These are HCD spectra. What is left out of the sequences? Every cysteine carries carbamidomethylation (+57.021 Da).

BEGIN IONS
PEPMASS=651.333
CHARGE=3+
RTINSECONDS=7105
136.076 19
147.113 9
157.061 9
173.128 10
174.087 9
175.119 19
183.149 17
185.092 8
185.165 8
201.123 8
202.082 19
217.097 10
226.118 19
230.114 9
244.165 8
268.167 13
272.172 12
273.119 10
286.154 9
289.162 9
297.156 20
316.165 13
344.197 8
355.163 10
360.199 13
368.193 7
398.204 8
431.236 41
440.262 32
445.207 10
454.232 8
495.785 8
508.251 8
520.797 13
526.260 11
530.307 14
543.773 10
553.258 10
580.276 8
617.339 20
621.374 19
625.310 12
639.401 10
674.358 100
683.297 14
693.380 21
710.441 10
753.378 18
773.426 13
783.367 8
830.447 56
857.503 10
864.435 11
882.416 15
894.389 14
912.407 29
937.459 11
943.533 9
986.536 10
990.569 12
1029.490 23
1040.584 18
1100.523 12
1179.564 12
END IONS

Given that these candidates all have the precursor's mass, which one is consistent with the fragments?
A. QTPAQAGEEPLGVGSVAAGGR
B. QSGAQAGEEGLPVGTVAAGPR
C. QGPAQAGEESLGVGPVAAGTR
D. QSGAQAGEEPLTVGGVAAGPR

A, namely QTPAQAGEEPLGVGSVAAGGR. Totals of matched b and y ions: 18 for A, 3 for B, 1 for C and 3 for D.

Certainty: 99%
Peak labels:
| m/z | ion |
|---|---|
| 175.12 | y(1) |
| 230.11 | b(2) |
| 268.17 | PLG internal |
| 289.16 | y(3) |
| 297.16 | PAQ internal |
| 360.20 | y(4) |
| 368.19 | PAQA internal |
| 398.20 | b(4) |
| 431.24 | y(5) |
| 508.25 | b(5)-H2O |
| 520.80 | y(12)++ |
| 526.26 | b(5) |
| 530.31 | y(6) |
| 580.28 | b(6)-NH3 |
| 617.34 | y(7) |
| 674.36 | y(8) |
| 773.43 | y(9) |
| 783.37 | b(8) |
| 830.45 | y(10) |
| 894.39 | b(9)-H2O |
| 912.41 | b(9) |
| 943.53 | y(11) |
| 1040.58 | y(12) |
| 1179.56 | b(12) |